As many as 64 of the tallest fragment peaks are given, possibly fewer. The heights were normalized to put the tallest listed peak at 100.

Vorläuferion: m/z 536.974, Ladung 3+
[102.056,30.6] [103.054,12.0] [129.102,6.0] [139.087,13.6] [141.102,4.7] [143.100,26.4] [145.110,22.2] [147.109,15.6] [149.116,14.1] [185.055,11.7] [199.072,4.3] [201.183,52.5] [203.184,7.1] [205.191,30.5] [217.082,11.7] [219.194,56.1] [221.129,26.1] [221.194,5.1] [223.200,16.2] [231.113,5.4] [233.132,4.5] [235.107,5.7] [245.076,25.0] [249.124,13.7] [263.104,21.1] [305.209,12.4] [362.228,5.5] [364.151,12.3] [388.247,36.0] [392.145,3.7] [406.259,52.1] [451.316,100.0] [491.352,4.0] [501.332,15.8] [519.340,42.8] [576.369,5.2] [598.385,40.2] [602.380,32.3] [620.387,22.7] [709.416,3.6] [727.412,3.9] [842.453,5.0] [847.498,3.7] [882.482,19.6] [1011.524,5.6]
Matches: {"(+304.21)-TITFDEFK(+304.21)": "secure, 99%"}
Modifications: an iTRAQ 8-plex tag on the N-terminus and an iTRAQ 8-plex tag on K8
Calculated monoisotopic mass: 1607.9020 Da
Cleavages seen: 7 of 7
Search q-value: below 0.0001
Protein: Tubulin polymerization promoting protein (A0A3Q1HL44)
Position in protein: 152-159
Species: Acanthochromis polyacanthus
Observed mass: 1607.900 Da
Fragment matches: 451.32 y1; 598.39 y2; 842.45 y4; 406.26 b1; 519.34 b2; 620.39 b3; 882.48 b5; 1011.52 b6; 709.42 y3-H2O; 501.33 b2-H2O; 602.38 b3-H2O; 491.35 a2; 364.15 internal TFD; 392.15 internal FDE; 102.06 immonium E; 305.21 cleaved tag

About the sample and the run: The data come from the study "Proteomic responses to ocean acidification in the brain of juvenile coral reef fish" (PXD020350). Origin (species): Acanthochromis polyacanthus. Experimental condition: material: whole brain; time: juvenile, 5 weeks old; extract: protein, tryptic peptides, SCX fractionated; mixed channels: control and elevated CO2 (short-term, long-term, inter-generational) for sensitive and tolerant parental phenotypes. Protease used: trypsin. Mass spectrometer: Q Exactive HF.